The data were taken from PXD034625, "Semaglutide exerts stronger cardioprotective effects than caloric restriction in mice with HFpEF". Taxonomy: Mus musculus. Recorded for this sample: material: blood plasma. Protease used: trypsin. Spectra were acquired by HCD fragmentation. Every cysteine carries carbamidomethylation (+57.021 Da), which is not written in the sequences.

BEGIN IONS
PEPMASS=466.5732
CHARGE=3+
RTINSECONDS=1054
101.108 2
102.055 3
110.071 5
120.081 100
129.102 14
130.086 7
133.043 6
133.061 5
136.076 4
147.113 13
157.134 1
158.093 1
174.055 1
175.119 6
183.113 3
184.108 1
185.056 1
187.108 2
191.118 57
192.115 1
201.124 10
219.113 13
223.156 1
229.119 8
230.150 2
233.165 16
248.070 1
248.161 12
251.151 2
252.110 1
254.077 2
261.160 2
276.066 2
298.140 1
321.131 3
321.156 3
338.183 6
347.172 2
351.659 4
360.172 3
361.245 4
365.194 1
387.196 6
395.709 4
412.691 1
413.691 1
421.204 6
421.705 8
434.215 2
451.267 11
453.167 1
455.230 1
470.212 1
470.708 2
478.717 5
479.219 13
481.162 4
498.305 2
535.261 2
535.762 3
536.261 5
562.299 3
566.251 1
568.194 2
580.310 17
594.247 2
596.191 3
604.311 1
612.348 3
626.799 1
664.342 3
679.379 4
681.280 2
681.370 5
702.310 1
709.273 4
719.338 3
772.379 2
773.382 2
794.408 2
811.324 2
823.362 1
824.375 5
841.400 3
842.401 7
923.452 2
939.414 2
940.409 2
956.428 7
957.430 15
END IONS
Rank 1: KW(+31.99)KEDVELYR
Estimated confidence: possible, 40%
Precursor neutral mass: 1396.698 Da
Interpreted peaks: y(4) at 580.310, y(3) at 451.267, y(2) at 338.183, y(1) at 175.119, b(5)-NH3++ at 351.659, y(5) at 679.379, immonium Y at 136.076, b(5)++ at 360.172, y(4)-H2O at 562.299, y(2)-NH3 at 321.156, immonium E at 102.055, b(5) at 719.338, a(1) at 101.108, y(6) at 794.408, y(7) at 923.452, b(2) at 347.172, y(1)-NH3 at 158.093, y(9)-NH3++ at 626.799, b(4) at 604.311, b(5)-NH3 at 702.310